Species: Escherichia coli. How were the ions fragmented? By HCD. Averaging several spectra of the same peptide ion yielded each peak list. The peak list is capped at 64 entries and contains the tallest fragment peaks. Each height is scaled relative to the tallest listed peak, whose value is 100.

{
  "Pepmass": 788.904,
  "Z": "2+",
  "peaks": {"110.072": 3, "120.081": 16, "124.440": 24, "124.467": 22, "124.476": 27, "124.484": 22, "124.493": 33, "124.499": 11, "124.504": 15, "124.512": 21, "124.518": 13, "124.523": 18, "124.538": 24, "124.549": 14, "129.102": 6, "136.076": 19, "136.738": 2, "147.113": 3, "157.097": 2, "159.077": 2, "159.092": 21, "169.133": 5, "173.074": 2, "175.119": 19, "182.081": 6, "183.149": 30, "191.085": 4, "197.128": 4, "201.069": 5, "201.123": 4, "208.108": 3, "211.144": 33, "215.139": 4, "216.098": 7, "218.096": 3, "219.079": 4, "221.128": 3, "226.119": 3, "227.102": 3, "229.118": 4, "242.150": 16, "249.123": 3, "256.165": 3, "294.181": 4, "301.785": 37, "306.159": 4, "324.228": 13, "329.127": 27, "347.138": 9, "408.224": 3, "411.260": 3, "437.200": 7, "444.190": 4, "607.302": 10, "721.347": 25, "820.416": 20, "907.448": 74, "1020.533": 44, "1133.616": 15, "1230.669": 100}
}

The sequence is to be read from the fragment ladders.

Since the precursor at m/z 788.904 has charge 2+, its neutral mass is 1575.793 Da.

y ladder, starting at 19.018 for water plus a proton, read from the C-terminus:
y1 175.119: +156.101 = R
y2 306.159: +131.040 = M
y3 437.200: +131.041 = M
y5 607.302: +170.102 = a gap (could be A + V, or G + L/I, in either order)
y6 721.347: +114.045 = N
y7 820.416: +99.069 = V
y8 907.448: +87.032 = S
y9 1020.533: +113.085 = L/I
y10 1133.616: +113.083 = L/I
y11 1230.669: +97.053 = P
Delta (MH+ - last y): 346.13 = a gap that this step does not resolve

For the b series, read from the N-terminus and start from a proton (1.007):
b2 219.079: +218.072 = a gap (could be A + M(+15.99), or M + S, in either order)
b3 347.138: +128.059 = Q
b4 444.190: +97.052 = P

From these steps alone: {218.072}QPLLSVN{170.102}MMR. I and L are not distinguished.

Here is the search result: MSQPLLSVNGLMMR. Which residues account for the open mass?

Gap 218.072 -> MS (218.073)
Gap 170.102 -> GL (170.106)
Calculated mass 1575.794 Da; observed 1575.793 Da.

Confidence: 0.99
Interpreted peaks:
1230.669,y11
907.448,y8
1020.533,y9
211.144,int. PL
183.149,int. PL-CO
329.127,b3-H2O
721.347,y6
820.416,y7
175.119,y1
1133.616,y10
324.228,int. PLL
607.302,y5
347.138,b3
437.200,y3
216.098,int. SQ
201.069,b2-H2O
219.079,b2
444.190,b4
306.159,y2
191.085,a2
201.123,int. LS
411.260,int. PLLS
226.119,int. QP